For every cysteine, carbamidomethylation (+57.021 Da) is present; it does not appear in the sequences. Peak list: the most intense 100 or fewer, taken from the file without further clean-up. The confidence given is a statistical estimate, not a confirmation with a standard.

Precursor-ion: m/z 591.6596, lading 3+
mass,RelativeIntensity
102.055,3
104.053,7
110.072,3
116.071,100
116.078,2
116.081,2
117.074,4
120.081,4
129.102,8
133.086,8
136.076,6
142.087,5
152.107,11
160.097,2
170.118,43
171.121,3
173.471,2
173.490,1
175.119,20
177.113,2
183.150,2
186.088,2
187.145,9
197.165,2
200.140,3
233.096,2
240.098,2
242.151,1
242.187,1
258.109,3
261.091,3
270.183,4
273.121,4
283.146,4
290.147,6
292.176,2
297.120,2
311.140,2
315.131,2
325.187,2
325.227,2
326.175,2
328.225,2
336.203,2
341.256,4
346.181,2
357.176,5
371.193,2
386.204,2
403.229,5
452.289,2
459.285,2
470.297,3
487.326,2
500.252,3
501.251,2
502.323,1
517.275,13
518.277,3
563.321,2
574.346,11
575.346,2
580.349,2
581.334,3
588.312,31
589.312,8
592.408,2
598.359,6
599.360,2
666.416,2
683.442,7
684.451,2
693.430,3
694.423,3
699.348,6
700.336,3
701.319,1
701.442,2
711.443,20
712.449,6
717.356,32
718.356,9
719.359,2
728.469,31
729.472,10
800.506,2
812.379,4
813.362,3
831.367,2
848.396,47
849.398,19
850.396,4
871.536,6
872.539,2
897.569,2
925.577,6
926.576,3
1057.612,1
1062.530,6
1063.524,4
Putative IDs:
- KLVEQLK[hydroxyisobutyryl]MEANIDR (0.90)
PTMs: hydroxyisobutyrylation on K7
Formula: C76H133N21O25S
Monoisotopic mass: 1771.9502 Da
Precursor error: +3.8 ppm
Explained intensity: 49%
From protein: Guanine nucleotide-binding protein G(I)/G(S)/G(O) subunit gamma-2 (Gng2, P63213)
Assignments:
| m/z | ion |
|---|---|
| 102.055 | imm. E |
| 104.053 | imm. M |
| 175.119 | y1 |
| 186.088 | int(AN) |
| 233.096 | int(ME-CO) |
| 240.098 | int(EQ-H2O) |
| 242.151 | int(QL) |
| 242.187 | b2 |
| 258.109 | int(EQ) |
| 261.091 | int(ME) |
| 273.121 | y2-NH3 |
| 290.147 | y2 |
| 297.120 | int(EAN-H2O) |
| 315.131 | int(EAN) |
| 328.225 | int(LK[hydroxyisobutyryl]) |
| 341.256 | b3 |
| 346.181 | int(K[hydroxyisobutyryl]M) |
| 357.176 | int(VEQ) |
| 371.193 | int(EQL) |
| 386.204 | y3-NH3 |
| 403.229 | y3 |
| 452.289 | b4-H2O |
| 470.297 | b4 |
| 500.252 | y4-NH3 |
| 501.251 | y4-NH3+i |
| 517.275 | y4 |
| 518.277 | y4+i |
| 580.349 | b5-H2O |
| 581.334 | b5-NH3 |
| 588.312 | y5 |
| 589.312 | y5+i |
| 598.359 | b5 |
| 599.360 | b5+i |
| 693.430 | b6-H2O |
| 694.423 | b6-NH3 |
| 699.348 | y6-H2O |
| 711.443 | b6 |
| 712.449 | b6+i |
| 717.356 | y6 |
| 718.356 | y6+i |
| 719.359 | y6+2i |
| 831.367 | y7-NH3 |
| 848.396 | y7 |
| 849.398 | y7+i |
| 850.396 | y7+2i |
| 925.577 | b7 |
| 926.576 | b7+i |
| 1062.530 | y8 |
| 1063.524 | y8+i |

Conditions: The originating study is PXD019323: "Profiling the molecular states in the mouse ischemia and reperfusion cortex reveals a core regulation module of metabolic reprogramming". The material is from Mus musculus. The study examines how lactate accumulating during the ischemia stage of ischemic stroke affects brain injury through protein lysine lactylation. Label-free proteome and lactylproteome profiling compared mouse ischemic cortex from sham mice, mice after 6 h ischemia, and mice after 1.5 h ischemia plus 24 h reperfusion, with three replicates per group. Protein cleavage by trypsin. The peptide ions were fragmented by HCD; the mass spectrometer was Q Exactive Plus.